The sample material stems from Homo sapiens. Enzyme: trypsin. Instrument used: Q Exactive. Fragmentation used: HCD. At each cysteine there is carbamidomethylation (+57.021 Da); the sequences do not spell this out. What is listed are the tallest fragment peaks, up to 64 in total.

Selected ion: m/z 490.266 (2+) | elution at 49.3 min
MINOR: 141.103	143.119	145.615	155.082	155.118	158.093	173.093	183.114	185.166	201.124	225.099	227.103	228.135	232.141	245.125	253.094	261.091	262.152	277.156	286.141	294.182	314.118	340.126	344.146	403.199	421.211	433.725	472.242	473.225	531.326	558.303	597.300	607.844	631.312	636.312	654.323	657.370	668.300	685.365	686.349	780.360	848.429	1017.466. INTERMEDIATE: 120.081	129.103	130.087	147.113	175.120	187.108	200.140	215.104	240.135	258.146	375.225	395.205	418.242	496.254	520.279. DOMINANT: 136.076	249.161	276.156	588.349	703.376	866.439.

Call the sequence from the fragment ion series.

The precursor at m/z 490.266, charge 2+, has a neutral mass of 978.517 Da.

y ions, from the C-terminus, starting at water plus a proton (19.018):
y1 175.120: +156.102 = R
y2 262.152: +87.032 = S
y(n) 418.242: +156.090 = maybe R, or G + V; order not shown
y(n) 531.326: +113.084 = L/I
y(n) 588.349: +57.023 = G
y(n) 703.376: +115.027 = a gap consistent with D
y(n) 866.439: +163.063 = Y
From: last y ion; to: whole peptide (MH+); difference: 113.09 = L/I

These singly charged ions give only part of the sequence: LY[115.027]GL[156.090]SR. L is written for L/I.

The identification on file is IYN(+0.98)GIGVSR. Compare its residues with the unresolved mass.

115.027: N(+0.98), 115.027 by calculation
156.090: GV, 156.090 by calculation
Whole peptide: calculated 978.513 Da, measured 978.517.

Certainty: 99%
Fragment assignments: 136.076 [imm. Y]; 158.093 [y1-NH3]; 175.120 [y1]; 187.108 [VS internal]; 228.135 [GIG internal]; 245.125 [y2-NH3]; 249.161 [a2]; 262.152 [y2]; 277.156 [b2]; 286.141 [N(+0.98)GI internal]; 418.242 [y4]; 433.725 [y8 2+]; 531.326 [y5]; 588.349 [y6]; 685.365 [y7-H2O]; 686.349 [y7-NH3]; 703.376 [y7]; 848.429 [y8-H2O]; 866.439 [y8]